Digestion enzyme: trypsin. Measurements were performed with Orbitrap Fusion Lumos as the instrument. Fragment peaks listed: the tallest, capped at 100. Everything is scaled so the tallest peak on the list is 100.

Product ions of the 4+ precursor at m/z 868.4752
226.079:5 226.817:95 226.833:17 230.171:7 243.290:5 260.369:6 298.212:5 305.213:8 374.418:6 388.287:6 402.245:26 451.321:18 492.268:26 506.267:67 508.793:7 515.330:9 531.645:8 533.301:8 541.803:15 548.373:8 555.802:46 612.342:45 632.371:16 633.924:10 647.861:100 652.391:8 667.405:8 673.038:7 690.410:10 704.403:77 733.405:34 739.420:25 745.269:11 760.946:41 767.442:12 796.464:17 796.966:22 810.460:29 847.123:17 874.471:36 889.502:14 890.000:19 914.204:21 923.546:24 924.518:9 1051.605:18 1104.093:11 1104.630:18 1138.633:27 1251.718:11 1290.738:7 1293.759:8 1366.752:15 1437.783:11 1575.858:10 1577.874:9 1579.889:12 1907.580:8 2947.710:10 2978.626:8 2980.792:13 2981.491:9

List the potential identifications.
[+304.2071]-GNGVNQHVLAILAADQQADLSQLASHIGGLR, probability 99%

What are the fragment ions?
internal-LAI (298.212), tag ion (305.213), y4 (402.245), b7²⁺ (506.267), y5 (515.330), b3 (533.301), b8²⁺ (555.802), b9²⁺ (612.342), b4 (632.371), b10²⁺ (647.861), y6 (652.391), b11²⁺ (704.403), y7 (739.420), b12²⁺ (760.946), b13²⁺ (796.464), b13²⁺+i (796.966), y8 (810.460), b6 (874.471), b15²⁺ (889.502), b15²⁺+i (890.000), y9 (923.546), y10 (1051.605), y11 (1138.633), y12 (1251.718), y13 (1366.752), y14 (1437.783)

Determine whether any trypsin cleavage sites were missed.
None.